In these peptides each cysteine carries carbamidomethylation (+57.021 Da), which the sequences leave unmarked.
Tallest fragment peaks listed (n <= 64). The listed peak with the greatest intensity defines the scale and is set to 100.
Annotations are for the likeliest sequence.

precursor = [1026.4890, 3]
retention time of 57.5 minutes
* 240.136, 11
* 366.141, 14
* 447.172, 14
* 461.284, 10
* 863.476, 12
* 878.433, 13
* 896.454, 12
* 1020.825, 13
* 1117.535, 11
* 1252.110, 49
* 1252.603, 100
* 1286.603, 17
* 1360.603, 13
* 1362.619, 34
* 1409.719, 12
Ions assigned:
* 461.284 = y4
* 863.476 = y8
* 1409.719 = y13
* 896.454 = y17(2+)
* 1117.535 = y21(2+)
* 1252.110 = y24(2+)
* 447.172 = b4
* 1286.603 = b12
* 1020.825 = parent-17(3+)
* 1252.603 = y24(2+)+i
Leading candidate: TSEEKPTAEANQPGLDSESKDSVTDSAKR [0.60]
Observed mass: 3076.445 Da

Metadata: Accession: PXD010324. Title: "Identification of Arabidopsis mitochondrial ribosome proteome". The biological material was derived from Arabidopsis thaliana. The study defines the protein composition of the Arabidopsis mitochondrial ribosome. Mitoribosomes were immunopurified from flower mitochondria of an rPPR1-HA line under different KCl concentrations, in triplicate. Monosomes from wild-type cell-culture mitochondria were also separated on sucrose gradients. Enzyme: trypsin. Acquisition instrument: Q Exactive.